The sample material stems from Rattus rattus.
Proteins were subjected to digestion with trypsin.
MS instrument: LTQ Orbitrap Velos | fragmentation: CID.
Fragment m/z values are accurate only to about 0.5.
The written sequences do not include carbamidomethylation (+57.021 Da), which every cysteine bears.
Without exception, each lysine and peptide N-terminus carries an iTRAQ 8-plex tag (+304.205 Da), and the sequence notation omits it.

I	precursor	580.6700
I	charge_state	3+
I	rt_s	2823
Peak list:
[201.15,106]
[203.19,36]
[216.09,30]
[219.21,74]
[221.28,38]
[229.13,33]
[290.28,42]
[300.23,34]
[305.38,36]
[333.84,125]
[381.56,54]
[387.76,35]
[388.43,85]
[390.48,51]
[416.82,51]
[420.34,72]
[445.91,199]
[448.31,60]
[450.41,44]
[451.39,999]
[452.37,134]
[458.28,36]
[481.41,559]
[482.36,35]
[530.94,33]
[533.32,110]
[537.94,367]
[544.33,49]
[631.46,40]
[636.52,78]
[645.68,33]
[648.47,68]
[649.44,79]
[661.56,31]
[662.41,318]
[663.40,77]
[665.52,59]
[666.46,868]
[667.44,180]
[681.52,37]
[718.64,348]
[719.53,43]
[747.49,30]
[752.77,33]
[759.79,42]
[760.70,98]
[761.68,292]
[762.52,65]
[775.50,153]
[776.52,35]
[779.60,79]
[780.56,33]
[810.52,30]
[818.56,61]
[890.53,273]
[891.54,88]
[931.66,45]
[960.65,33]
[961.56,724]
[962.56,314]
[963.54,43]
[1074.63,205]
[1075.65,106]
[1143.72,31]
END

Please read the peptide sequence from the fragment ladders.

Charge 3+ and m/z 580.6700 put the neutral mass of the precursor at 1738.988 Da.

y series, read from the C-terminus, starting from water plus a proton (19.018):
y1 451.39: +432.37 = K(+304.21)
y3 666.46: +215.07 = possibly N + T, or Q + S
y4 779.60: +113.14 = L/I
Beyond the last y ion, up to the whole peptide (MH+): 960.40 = a gap, not read here

b ladder as read from the N-terminus, with a proton (1.007) as the base:
b1 420.34: +419.33 = D with the terminal +304.21
b2 533.32: +112.98 = L/I
b3 662.41: +129.09 = E
b4 775.50: +113.09 = L/I
b5 890.53: +115.03 = D
b6 961.56: +71.03 = A
b7 1074.63: +113.07 = L/I
Gap between the last b ion and the whole peptide (MH+, less water): 647.35 = a gap, not read here

These steps get as far as DLELDAL<gap 215.07>K, leaving the gaps open. Read L as L or I.

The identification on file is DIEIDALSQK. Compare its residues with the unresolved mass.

215.07 = SQ (calculated 215.091)
Its calculated mass is 1738.993 Da, and the precursor gives 1738.988.

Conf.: near certain, 99%
Fragment annotation: y1 = 451.39, y3 = 666.46, b6 = 961.56, b6(2+) = 481.41, b7(2+) = 537.94, b3 = 662.41, b6 isotope = 962.56, b5 = 890.53, b7 = 1074.63, b5(2+) = 445.91, y3 isotope = 667.44, b4 = 775.50, y1 isotope = 452.37, y3(2+) = 333.84, b2 = 533.32, b7 isotope = 1075.65, b5 isotope = 891.54, b4(2+) = 388.43, y4 = 779.60, y3-NH3 = 649.44, b3 isotope = 663.40, b1 = 420.34, y3-H2O = 648.47, y2(2+) = 290.28, b4 isotope = 776.52, y4 isotope = 780.56, a4 = 747.49